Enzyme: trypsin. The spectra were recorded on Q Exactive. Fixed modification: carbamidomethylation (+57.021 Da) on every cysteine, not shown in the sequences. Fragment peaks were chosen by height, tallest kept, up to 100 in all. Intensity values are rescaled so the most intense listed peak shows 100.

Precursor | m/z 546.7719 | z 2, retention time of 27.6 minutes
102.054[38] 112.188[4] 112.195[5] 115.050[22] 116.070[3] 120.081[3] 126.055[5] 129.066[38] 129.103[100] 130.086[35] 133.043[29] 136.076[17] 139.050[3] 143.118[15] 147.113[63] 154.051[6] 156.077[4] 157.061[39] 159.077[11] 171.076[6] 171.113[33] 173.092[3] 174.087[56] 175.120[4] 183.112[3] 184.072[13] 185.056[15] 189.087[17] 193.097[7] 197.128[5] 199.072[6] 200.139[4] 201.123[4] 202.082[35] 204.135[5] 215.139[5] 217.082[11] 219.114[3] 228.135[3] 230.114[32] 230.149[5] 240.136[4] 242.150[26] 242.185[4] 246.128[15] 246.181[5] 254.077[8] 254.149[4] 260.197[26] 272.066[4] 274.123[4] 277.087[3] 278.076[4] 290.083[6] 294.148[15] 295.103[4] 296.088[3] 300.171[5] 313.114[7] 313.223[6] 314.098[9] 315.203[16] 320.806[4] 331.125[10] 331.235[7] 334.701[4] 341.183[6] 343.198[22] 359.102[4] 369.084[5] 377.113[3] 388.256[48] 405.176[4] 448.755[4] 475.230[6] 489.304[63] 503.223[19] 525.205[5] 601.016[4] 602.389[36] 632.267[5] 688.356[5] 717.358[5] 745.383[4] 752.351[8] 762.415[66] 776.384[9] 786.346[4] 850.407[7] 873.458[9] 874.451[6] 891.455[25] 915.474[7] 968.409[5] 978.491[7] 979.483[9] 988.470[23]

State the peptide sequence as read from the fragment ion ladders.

Precursor record: m/z 546.7719 | charge 2+ | neutral mass 1091.529 Da.

We read the y series from the C-terminus, starting from water plus a proton (19.018):
y1 147.113: +128.095 = K
y2 260.197: +113.084 = L/I
y3 331.235: +71.038 = A
y4 388.256: +57.021 = G
y5 489.304: +101.048 = T
y6 602.389: +113.085 = L/I
y7 762.415: +160.026 = C(+57.02)
y8 891.455: +129.040 = E
y9 978.491: +87.036 = S
From the final y ion to the whole peptide (MH+): 114.05 = N

Reading from the N-terminal end, the b series starts at a proton (1.007):
b2 202.082: +201.075 = possibly N + S
b3 331.125: +129.043 = E

The spectrum matches NSECLTGAIK, whose calculated mass is 1091.528 Da. The mass differences alone cannot distinguish L from I.

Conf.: 99%
What each peak is: 102.054 (imm. E); 129.066 (internal-GA); 129.103 (y1-H2O); 130.086 (y1-NH3); 133.043 (imm. C(cam)); 147.113 (y1); 159.077 (internal-TG); 174.087 (a2); 184.072 (b2-H2O); 185.056 (b2-NH3); 189.087 (internal-SE-CO); 197.128 (internal-LT-H2O); 199.072 (internal-SE-H2O); 202.082 (b2); 215.139 (internal-LT); 217.082 (internal-SE); 230.114 (internal-TGA); 242.150 (internal-GAI); 242.185 (y2-H2O); 246.128 (internal-CL-CO); 260.197 (y2); 274.123 (internal-CL); 290.083 (internal-EC); 313.114 (b3-H2O); 313.223 (y3-H2O); 314.098 (b3-NH3); 331.125 (b3); 331.235 (y3); 343.198 (internal-LTGA); 359.102 (internal-SEC-H2O); 377.113 (internal-SEC); 388.256 (y4); 489.304 (y5); 602.389 (y6); 762.415 (y7); 873.458 (y8-H2O); 891.455 (y8); 978.491 (y9)